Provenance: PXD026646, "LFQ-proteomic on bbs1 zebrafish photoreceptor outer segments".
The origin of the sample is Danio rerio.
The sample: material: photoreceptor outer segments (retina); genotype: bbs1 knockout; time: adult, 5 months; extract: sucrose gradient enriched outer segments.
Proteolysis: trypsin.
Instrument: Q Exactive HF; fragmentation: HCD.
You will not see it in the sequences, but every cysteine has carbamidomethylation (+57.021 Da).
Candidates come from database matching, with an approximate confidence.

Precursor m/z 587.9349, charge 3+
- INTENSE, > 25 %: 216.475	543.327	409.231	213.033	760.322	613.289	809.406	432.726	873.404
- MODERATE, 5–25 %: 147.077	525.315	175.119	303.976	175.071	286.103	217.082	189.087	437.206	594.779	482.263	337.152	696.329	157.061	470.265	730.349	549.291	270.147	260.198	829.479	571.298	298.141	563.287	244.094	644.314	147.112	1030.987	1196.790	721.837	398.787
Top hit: SSENGVDTVIM[Oxidation]GM[Oxidation]PHR
Conf.: very strong
PTMs: oxidation on M11 and oxidation on M13
Calculated monoisotopic mass: 1760.7822 Da
Explained intensity: 39%
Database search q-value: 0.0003
Protein match: 2-oxoglutarate dehydrogenase complex component E1 (ogdha, A0A8M2BJT5)
Residues: 329-344
Stretches of unproven order: E3-G5, D7-V9, G12-M13, P14-H15
Assigned peaks:
| m/z | ion |
|---|---|
| 147.077 | a2 |
| 157.061 | b2-H2O |
| 175.071 | b2 |
| 175.119 | y1 |
| 286.103 | b3-H2O |
| 409.231 | y3 |
| 437.206 | y7 2+ |
| 549.291 | y5-CH4SO |
| 594.779 | y10 2+ |
| 613.289 | y5 |
| 644.314 | y11 2+ |
| 696.329 | y6-CH4SO |
| 760.322 | y6 |
| 809.406 | y7-CH4SO |
| 873.404 | y7 |